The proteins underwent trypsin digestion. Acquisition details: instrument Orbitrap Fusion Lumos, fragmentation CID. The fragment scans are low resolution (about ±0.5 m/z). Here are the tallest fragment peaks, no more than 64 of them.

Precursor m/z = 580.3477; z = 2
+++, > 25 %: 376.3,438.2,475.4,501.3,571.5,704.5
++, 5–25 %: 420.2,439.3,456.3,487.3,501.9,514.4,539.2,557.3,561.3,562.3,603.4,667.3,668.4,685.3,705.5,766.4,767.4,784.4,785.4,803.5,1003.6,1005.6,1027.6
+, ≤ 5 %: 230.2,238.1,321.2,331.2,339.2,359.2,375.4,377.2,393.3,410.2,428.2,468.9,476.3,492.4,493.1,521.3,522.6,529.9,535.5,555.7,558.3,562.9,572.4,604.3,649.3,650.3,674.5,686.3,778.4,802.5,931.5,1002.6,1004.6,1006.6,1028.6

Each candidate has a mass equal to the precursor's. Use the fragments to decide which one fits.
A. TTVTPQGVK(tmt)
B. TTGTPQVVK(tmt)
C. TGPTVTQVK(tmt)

C
Compare the matched b and y ions: 5 for A, 5 for B and 11 for C.

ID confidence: high
Peak assignments:
376.3,y1
475.4,y2
603.4,y3
704.5,y4
803.5,y5
501.3,y7 2+
456.3,b5
557.3,b6
685.3,b7
784.4,b8
238.1,b3-H2O
339.2,b4-H2O
438.2,b5-H2O
539.2,b6-H2O
667.3,b7-H2O
766.4,b8-H2O
428.2,a5
571.5,p-H2O 2+
377.2,y1 iso1
439.3,b5-H2O iso1
476.3,y2 iso1
558.3,b6 iso1
604.3,y3 iso1
686.3,b7 iso1
705.5,y4 iso1